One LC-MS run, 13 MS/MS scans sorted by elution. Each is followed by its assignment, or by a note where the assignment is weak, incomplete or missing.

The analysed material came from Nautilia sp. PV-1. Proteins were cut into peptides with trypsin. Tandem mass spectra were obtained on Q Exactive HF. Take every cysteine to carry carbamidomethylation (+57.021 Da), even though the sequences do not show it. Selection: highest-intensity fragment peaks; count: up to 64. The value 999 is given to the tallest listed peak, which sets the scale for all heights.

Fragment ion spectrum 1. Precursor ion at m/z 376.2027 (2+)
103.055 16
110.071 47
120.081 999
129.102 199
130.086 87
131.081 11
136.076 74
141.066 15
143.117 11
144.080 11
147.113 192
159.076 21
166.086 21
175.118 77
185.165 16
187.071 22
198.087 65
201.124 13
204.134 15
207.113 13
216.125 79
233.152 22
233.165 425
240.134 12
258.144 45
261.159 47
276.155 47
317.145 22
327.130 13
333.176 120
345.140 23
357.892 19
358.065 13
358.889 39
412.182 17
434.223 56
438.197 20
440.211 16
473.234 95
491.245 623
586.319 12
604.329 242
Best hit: FIGTGEK
Match confidence: 99%
Marked peaks:
103.055 16 ?
110.071 47 ?
120.081 999 immonium F
129.102 199 y1-H2O
130.086 87 y1-NH3
131.081 11 internal GT-CO
136.076 74 ?
141.066 15 internal GT-H2O
143.117 11 ?
144.080 11 ?
147.113 192 y1
159.076 21 internal GT
166.086 21 ?
175.118 77 ?
185.165 16 ?
187.071 22 internal GE
198.087 65 ?
201.124 13 ?
204.134 15 ?
207.113 13 ?
216.125 79 ?
233.152 22 ?
233.165 425 a2
240.134 12 ?
258.144 45 y2-H2O
261.159 47 b2
276.155 47 y2
317.145 22 ?
327.130 13 ?
333.176 120 y3
345.140 23 internal GTGE
357.892 19 ?
358.065 13 ?
358.889 39 ?
412.182 17 ?
434.223 56 y4
438.197 20 ?
440.211 16 ?
473.234 95 y5-H2O
491.245 623 y5
586.319 12 y6-H2O
604.329 242 y6

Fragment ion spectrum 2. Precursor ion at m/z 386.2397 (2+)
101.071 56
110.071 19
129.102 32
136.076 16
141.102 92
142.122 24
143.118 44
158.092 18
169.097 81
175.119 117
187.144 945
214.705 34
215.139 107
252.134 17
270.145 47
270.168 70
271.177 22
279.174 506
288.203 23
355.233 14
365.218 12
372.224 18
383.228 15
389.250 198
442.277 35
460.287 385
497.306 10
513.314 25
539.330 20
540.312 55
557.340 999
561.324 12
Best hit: TLPATLR
Match confidence: 99%
Marked peaks:
101.071 56 ?
110.071 19 ?
129.102 32 ?
136.076 16 ?
141.102 92 internal PA-CO
142.122 24 ?
143.118 44 ?
158.092 18 y1-NH3
169.097 81 internal PA
175.119 117 y1
187.144 945 a2
214.705 34 ?
215.139 107 b2
252.134 17 internal PAT-H2O
270.145 47 internal PAT
270.168 70 y5-H2O++
271.177 22 y2-NH3
279.174 506 y5++
288.203 23 y2
355.233 14 a4
365.218 12 b4-H2O
372.224 18 y3-NH3
383.228 15 b4
389.250 198 y3
442.277 35 y4-H2O
460.287 385 y4
497.306 10 ?
513.314 25 ?
539.330 20 y5-H2O
540.312 55 y5-NH3
557.340 999 y5
561.324 12 ?

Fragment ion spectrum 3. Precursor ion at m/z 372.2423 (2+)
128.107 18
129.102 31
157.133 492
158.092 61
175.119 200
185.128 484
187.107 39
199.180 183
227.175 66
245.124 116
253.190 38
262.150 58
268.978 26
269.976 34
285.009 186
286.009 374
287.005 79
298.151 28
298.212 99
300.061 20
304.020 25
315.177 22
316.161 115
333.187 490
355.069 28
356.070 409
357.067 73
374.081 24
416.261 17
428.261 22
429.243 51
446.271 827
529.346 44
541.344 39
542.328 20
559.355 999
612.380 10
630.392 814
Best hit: IAIIASR
Match confidence: 99%
Marked peaks:
128.107 18 ?
129.102 31 ?
157.133 492 a2
158.092 61 y1-NH3
175.119 200 y1
185.128 484 b2
187.107 39 ?
199.180 183 internal II-CO
227.175 66 internal II
245.124 116 y2-NH3
253.190 38 ?
262.150 58 y2
268.978 26 ?
269.976 34 ?
285.009 186 ?
286.009 374 ?
287.005 79 ?
298.151 28 ?
298.212 99 b3
300.061 20 ?
304.020 25 ?
315.177 22 y3-H2O
316.161 115 y3-NH3
333.187 490 y3
355.069 28 ?
356.070 409 ?
357.067 73 ?
374.081 24 ?
416.261 17 ?
428.261 22 y4-H2O
429.243 51 y4-NH3
446.271 827 y4
529.346 44 ?
541.344 39 y5-H2O
542.328 20 y5-NH3
559.355 999 y5
612.380 10 y6-H2O
630.392 814 y6

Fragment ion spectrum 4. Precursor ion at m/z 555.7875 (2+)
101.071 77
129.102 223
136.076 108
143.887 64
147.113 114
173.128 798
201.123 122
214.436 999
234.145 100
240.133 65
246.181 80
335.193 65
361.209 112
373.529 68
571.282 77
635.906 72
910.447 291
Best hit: TVGEYTVDVK
Match confidence: 90%
Marked peaks:
101.071 77 ?
129.102 223 y1-H2O
136.076 108 immonium Y
143.887 64 ?
147.113 114 y1
173.128 798 a2
201.123 122 b2
214.436 999 ?
234.145 100 ?
240.133 65 b3-H2O
246.181 80 y2
335.193 65 ?
361.209 112 y3
373.529 68 ?
571.282 77 ?
635.906 72 ?
910.447 291 y8

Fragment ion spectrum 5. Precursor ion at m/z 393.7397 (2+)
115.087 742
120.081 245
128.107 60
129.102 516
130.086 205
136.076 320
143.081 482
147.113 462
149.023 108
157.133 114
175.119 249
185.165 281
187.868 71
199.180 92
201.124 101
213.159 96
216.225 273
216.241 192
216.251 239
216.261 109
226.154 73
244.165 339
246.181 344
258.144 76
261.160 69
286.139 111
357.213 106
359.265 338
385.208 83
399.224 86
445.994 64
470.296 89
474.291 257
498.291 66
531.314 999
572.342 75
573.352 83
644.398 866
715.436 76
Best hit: AAIGDLVK
Match confidence: 99%
Marked peaks:
115.087 742 a2
120.081 245 ?
128.107 60 ?
129.102 516 y1-H2O
130.086 205 y1-NH3
136.076 320 ?
143.081 482 b2
147.113 462 y1
149.023 108 ?
157.133 114 ?
175.119 249 ?
185.165 281 internal LV-CO
187.868 71 ?
199.180 92 ?
201.124 101 ?
213.159 96 internal LV
216.225 273 ?
216.241 192 ?
216.251 239 ?
216.261 109 ?
226.154 73 ?
244.165 339 ?
246.181 344 y2
258.144 76 ?
261.160 69 ?
286.139 111 internal IGD
357.213 106 ?
359.265 338 y3
385.208 83 internal GDLV
399.224 86 internal IGDL
445.994 64 ?
470.296 89 ?
474.291 257 y4
498.291 66 ?
531.314 999 y5
572.342 75 ?
573.352 83 ?
644.398 866 y6
715.436 76 y7

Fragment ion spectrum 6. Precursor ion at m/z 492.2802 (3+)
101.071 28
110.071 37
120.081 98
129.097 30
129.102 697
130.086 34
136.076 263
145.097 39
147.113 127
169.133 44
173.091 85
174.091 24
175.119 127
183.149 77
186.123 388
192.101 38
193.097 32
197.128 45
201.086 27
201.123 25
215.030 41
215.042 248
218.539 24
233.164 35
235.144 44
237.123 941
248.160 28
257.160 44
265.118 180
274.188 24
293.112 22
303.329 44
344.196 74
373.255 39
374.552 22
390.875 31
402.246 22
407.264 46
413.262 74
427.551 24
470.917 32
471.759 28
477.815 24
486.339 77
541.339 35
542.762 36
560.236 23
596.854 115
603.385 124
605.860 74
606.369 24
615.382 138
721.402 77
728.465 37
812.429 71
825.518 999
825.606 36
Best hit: TYEAGKPIELVVR
Match confidence: 99%
Marked peaks:
101.071 28 ?
110.071 37 ?
120.081 98 ?
129.097 30 ?
129.102 697 ?
130.086 34 ?
136.076 263 immonium Y
145.097 39 ?
147.113 127 ?
169.133 44 ?
173.091 85 internal EA-CO
174.091 24 ?
175.119 127 y1
183.149 77 ?
186.123 388 internal GK
192.101 38 ?
193.097 32 ?
197.128 45 ?
201.086 27 internal EA
201.123 25 ?
215.030 41 ?
215.042 248 ?
218.539 24 ?
233.164 35 ?
235.144 44 ?
237.123 941 a2
248.160 28 ?
257.160 44 y2-NH3
265.118 180 b2
274.188 24 y2
293.112 22 internal YE
303.329 44 ?
344.196 74 ?
373.255 39 y3
374.552 22 ?
390.875 31 ?
402.246 22 ?
407.264 46 ?
413.262 74 y7++
427.551 24 ?
470.917 32 ?
471.759 28 ?
477.815 24 ?
486.339 77 y4
541.339 35 y10++
542.762 36 ?
560.236 23 ?
596.854 115 y11-H2O++
603.385 124 ?
605.860 74 y11++
606.369 24 ?
615.382 138 y5
721.402 77 ?
728.465 37 y6
812.429 71 ?
825.518 999 y7
825.606 36 ?

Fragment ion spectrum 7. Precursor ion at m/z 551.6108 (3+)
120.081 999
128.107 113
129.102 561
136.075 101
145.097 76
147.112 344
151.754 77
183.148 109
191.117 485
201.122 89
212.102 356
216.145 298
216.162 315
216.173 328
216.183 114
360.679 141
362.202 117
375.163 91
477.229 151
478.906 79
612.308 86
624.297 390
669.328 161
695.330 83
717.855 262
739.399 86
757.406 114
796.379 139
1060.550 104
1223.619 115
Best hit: AFPNYEEVKAEVEK
Match confidence: 90%
Marked peaks:
120.081 999 immonium F
128.107 113 ?
129.102 561 y1-H2O
136.075 101 immonium Y
145.097 76 ?
147.112 344 y1
151.754 77 ?
183.148 109 ?
191.117 485 a2
201.122 89 ?
212.102 356 internal PN
216.145 298 ?
216.162 315 ?
216.173 328 ?
216.183 114 ?
360.679 141 ?
362.202 117 ?
375.163 91 internal PNY
477.229 151 ?
478.906 79 y12+++
612.308 86 y10++
624.297 390 ?
669.328 161 y11++
695.330 83 ?
717.855 262 y12++
739.399 86 ?
757.406 114 ?
796.379 139 ?
1060.550 104 y9
1223.619 115 y10

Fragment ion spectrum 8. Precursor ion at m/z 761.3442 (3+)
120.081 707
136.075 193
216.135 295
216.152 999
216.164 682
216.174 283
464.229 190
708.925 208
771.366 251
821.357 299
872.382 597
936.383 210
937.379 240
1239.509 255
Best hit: M(+15.99)PLIDGQGNFGSIDGDNAAAM(+15.99)R
Match confidence: 60%
Marked peaks:
120.081 707 immonium F
136.075 193 ?
216.135 295 ?
216.152 999 ?
216.164 682 ?
216.174 283 ?
464.229 190 y4
708.925 208 ?
771.366 251 b7
821.357 299 y8
872.382 597 y9-CH4SO
936.383 210 y9
937.379 240 y9 isotope
1239.509 255 ?

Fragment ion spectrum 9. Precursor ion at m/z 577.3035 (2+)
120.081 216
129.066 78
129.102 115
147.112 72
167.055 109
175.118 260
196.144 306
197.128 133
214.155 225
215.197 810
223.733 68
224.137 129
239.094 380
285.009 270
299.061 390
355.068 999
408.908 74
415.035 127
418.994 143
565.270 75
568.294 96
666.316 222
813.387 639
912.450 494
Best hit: QIVFTNFER
Match confidence: 99%
Marked peaks:
120.081 216 immonium F
129.066 78 ?
129.102 115 ?
147.112 72 ?
167.055 109 ?
175.118 260 y1
196.144 306 ?
197.128 133 ?
214.155 225 a2
215.197 810 ?
223.733 68 ?
224.137 129 b2-H2O
239.094 380 ?
285.009 270 ?
299.061 390 ?
355.068 999 ?
408.908 74 ?
415.035 127 ?
418.994 143 ?
565.270 75 y4
568.294 96 prec-H2O++
666.316 222 y5
813.387 639 y6
912.450 494 y7

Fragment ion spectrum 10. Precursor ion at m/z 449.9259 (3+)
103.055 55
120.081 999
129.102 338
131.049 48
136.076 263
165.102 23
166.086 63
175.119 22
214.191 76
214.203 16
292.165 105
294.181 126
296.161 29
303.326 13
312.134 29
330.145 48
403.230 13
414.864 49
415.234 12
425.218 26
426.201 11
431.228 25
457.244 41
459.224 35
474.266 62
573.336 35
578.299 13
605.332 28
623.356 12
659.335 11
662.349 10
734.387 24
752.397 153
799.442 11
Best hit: KDFIGTIVAVER
Match confidence: 90%
Marked peaks:
103.055 55 ?
120.081 999 immonium F
129.102 338 ?
131.049 48 ?
136.076 263 ?
165.102 23 ?
166.086 63 ?
175.119 22 y1
214.191 76 ?
214.203 16 ?
292.165 105 ?
294.181 126 ?
296.161 29 ?
303.326 13 ?
312.134 29 ?
330.145 48 ?
403.230 13 y3
414.864 49 ?
415.234 12 ?
425.218 26 ?
426.201 11 ?
431.228 25 ?
457.244 41 y4-NH3
459.224 35 ?
474.266 62 y4
573.336 35 y5
578.299 13 ?
605.332 28 ?
623.356 12 ?
659.335 11 ?
662.349 10 b6
734.387 24 ?
752.397 153 ?
799.442 11 ?

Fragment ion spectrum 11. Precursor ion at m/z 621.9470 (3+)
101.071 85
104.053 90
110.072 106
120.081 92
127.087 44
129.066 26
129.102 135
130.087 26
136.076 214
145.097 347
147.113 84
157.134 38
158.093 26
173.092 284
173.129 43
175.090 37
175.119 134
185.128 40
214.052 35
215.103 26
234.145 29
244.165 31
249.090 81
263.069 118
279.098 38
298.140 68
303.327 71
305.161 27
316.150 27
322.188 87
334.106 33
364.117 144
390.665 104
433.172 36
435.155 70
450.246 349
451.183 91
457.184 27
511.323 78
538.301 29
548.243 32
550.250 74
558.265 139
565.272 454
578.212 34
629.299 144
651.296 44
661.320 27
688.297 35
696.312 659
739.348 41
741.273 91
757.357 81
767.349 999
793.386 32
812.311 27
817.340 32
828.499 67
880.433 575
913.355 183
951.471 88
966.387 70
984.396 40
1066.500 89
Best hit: TAYDVTM(+15.99)DALAMDQFR
Match confidence: 99%
Marked peaks:
101.071 85 immonium Q
104.053 90 immonium M
110.072 106 ?
120.081 92 immonium F
127.087 44 ?
129.066 26 ?
129.102 135 ?
130.087 26 ?
136.076 214 immonium Y
145.097 347 a2
147.113 84 ?
157.134 38 internal AL-CO
158.093 26 y1-NH3
173.092 284 b2
173.129 43 ?
175.090 37 ?
175.119 134 y1
185.128 40 internal AL
214.052 35 ?
215.103 26 internal DV
234.145 29 ?
244.165 31 ?
249.090 81 internal TM(+15.99)
263.069 118 internal M(+15.99)D
279.098 38 internal YD
298.140 68 internal DVT-H2O
303.327 71 ?
305.161 27 y2-NH3
316.150 27 internal DVT
322.188 87 y2
334.106 33 internal M(+15.99)DA
364.117 144 internal TM(+15.99)D
390.665 104 ?
433.172 36 b4-H2O
435.155 70 internal TM(+15.99)DA
450.246 349 y3
451.183 91 b4
457.184 27 ?
511.323 78 ?
538.301 29 ?
548.243 32 y4-NH3
550.250 74 b5
558.265 139 ?
565.272 454 y4
578.212 34 ?
629.299 144 ?
651.296 44 b6
661.320 27 ?
688.297 35 ?
696.312 659 y5
739.348 41 ?
741.273 91 ?
757.357 81 ?
767.349 999 y6
793.386 32 ?
812.311 27 ?
817.340 32 ?
828.499 67 ?
880.433 575 y7
913.355 183 b8
951.471 88 y8
966.387 70 b9-H2O
984.396 40 b9
1066.500 89 y9

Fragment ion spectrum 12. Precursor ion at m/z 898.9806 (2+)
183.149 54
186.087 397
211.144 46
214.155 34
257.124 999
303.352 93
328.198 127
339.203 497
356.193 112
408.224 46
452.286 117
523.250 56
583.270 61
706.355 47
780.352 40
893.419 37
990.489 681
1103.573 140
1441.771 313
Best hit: ANAVPIQIPIGAEDNFK
Match confidence: 99%
Marked peaks:
183.149 54 internal PI-CO
186.087 397 b2
211.144 46 internal PI
214.155 34 ?
257.124 999 b3
303.352 93 ?
328.198 127 a4
339.203 497 internal PIQ
356.193 112 b4
408.224 46 y3
452.286 117 internal PIQI
523.250 56 y4
583.270 61 internal PIGAED
706.355 47 ?
780.352 40 y7
893.419 37 ?
990.489 681 y9
1103.573 140 y10
1441.771 313 y13

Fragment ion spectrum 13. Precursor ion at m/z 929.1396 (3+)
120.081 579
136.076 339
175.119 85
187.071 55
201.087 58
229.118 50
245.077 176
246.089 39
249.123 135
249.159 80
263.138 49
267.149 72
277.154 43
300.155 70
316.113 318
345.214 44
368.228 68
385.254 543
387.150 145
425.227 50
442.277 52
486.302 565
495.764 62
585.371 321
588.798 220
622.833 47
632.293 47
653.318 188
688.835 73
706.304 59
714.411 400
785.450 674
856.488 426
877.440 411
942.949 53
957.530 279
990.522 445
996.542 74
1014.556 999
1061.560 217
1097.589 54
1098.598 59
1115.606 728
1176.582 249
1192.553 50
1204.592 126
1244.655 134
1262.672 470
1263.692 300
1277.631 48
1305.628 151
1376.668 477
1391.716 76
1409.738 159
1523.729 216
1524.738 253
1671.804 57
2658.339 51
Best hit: ITRDEVYIADEAFFTGTAAEVTPIR
Match confidence: 99%
Marked peaks:
120.081 579 immonium F
136.076 339 immonium Y
175.119 85 y1
187.071 55 internal AD
201.087 58 internal EA
229.118 50 internal EV
245.077 176 internal DE
246.089 39 ?
249.123 135 internal FT
249.159 80 internal YI-CO
263.138 49 internal VY
267.149 72 ?
277.154 43 internal YI
300.155 70 internal IAD
316.113 318 internal ADE
345.214 44 ?
368.228 68 y3-NH3
385.254 543 y3
387.150 145 internal ADEA
425.227 50 ?
442.277 52 ?
486.302 565 y4
495.764 62 b8++
585.371 321 y5
588.798 220 b10++
622.833 47 y12-H2O++
632.293 47 ?
653.318 188 b11++
688.835 73 b12++
706.304 59 ?
714.411 400 y6
785.450 674 y7
856.488 426 y8
877.440 411 b7
942.949 53 ?
957.530 279 y9
990.522 445 b8
996.542 74 y10-H2O
1014.556 999 y10
1061.560 217 b9
1097.589 54 y11-H2O
1098.598 59 y11-H2O isotope
1115.606 728 y11
1176.582 249 b10
1192.553 50 ?
1204.592 126 ?
1244.655 134 y12-H2O
1262.672 470 y12
1263.692 300 ?
1277.631 48 y23-NH3++
1305.628 151 b11
1376.668 477 b12
1391.716 76 y13-H2O
1409.738 159 y13
1523.729 216 b13
1524.738 253 b13 isotope
1671.804 57 ?
2658.339 51 ?